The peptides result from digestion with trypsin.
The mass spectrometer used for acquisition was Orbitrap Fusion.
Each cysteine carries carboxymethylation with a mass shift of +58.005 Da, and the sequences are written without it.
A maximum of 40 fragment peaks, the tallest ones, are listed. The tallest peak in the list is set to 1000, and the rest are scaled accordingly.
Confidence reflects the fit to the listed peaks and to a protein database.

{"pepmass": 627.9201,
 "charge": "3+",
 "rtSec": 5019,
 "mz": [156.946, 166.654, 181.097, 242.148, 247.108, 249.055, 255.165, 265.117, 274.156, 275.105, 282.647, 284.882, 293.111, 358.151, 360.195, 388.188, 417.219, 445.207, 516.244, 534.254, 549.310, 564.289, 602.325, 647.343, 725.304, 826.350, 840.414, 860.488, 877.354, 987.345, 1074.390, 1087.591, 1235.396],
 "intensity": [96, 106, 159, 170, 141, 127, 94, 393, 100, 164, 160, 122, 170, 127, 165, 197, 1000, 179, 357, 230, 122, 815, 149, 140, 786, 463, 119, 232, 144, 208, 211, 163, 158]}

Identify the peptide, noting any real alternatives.
EYLGAICSCTCFGGQR
Chance of being right: 99%

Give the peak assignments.
242.148: internal LGA, 249.055: internal CS, 265.117: a2, 275.105: b2-H2O, 282.647: y5++, 293.111: b2, 360.195: y3, 388.188: b3-H2O, 417.219: y4, 445.207: b4-H2O, 516.244: b5-H2O, 534.254: b5, 564.289: y5, 647.343: b6, 725.304: y6, 826.350: y7, 1074.390: y9, 1235.396: y10

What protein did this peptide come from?
Fibronectin (FN1, P02751), residues 2402 to 2417.

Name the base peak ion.
Identity of m/z 417.219: y4 - the last 4 residues (GGQR), charge 1+.

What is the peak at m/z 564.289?
m/z 564.289 is labelled y5, which refers to the last 5 residues (FGGQR), charge 1+.

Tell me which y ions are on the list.
y3, y4, y5, y6, y7, y9 and y10.